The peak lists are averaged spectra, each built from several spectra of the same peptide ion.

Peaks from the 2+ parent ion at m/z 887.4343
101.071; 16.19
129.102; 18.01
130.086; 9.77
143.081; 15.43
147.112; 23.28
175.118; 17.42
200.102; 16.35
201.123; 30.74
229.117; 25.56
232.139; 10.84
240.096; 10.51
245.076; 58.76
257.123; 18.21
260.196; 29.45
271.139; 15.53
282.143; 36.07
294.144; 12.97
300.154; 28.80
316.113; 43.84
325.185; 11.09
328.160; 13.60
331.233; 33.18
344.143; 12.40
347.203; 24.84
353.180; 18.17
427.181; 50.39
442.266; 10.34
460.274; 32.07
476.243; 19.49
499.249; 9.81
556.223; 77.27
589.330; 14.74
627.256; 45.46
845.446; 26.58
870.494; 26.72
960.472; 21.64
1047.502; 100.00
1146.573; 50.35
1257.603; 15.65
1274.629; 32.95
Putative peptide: EVAAQ(+0.98)QVSDQQLETAR, 85% / EVAAQQ(+0.98)VSDQQLETAR, 15%
The doubt is over which residue is modified.
Modifications: deamidation on Q5; Theoretical neutral mass: 1772.8541 Da; Residues the ladder does not order: E1-V2, A4-Q5, T14-A15
Peak identities (first sequence): 175.12 = y1+, 347.20 = y3+, 476.24 = y4+, 589.33 = y5+, 845.45 = y7+, 960.47 = y8+, 1047.50 = y9+, 1146.57 = y10+, 1274.63 = y11+, 229.12 = b2+, 300.15 = b3+, 1257.60 = y11-NH3+, 282.14 = b3-H2O+, 353.18 = b4-H2O+, 201.12 = a2+, 143.08 = internal-AA, 257.12 = internal-QQ, 499.25 = internal-QQLE, 101.07 = immonium Q

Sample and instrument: Taxon: Escherichia coli. The spectra were recorded with HCD fragmentation.